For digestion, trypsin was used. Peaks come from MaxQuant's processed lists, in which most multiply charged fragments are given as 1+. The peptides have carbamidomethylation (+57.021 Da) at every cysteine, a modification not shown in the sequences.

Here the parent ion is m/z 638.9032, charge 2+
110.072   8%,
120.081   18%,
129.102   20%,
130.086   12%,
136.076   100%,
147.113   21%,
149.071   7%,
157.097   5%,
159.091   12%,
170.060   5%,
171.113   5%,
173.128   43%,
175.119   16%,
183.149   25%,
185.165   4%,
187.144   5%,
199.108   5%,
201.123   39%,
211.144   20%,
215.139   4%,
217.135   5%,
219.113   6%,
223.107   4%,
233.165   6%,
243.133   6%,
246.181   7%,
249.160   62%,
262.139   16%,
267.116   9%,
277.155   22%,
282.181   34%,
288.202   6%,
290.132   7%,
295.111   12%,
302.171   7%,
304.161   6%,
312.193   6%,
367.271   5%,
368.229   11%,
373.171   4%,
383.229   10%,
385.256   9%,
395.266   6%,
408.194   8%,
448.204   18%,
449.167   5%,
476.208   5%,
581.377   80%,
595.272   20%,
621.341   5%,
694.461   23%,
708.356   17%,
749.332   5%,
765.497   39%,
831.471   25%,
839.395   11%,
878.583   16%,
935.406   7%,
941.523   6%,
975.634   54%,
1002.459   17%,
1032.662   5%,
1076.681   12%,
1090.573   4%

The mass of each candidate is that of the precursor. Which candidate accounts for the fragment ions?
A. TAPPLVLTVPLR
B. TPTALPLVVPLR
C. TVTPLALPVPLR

TVTPLALPVPLR, candidate C.

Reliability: 99%
What each peak is: y1 (175.119), y2 (288.202), y3 (385.256), y5 (581.377), y6 (694.461), y7 (765.497), y8 (878.583), y9 (975.634), y10 (1076.681), b2 (201.123), b3 (302.171), y3-NH3 (368.229), a2 (173.128), int(PLA) (282.181), int(TPL) (312.193), int(TPLA) (383.229), int(PLAL) (395.266)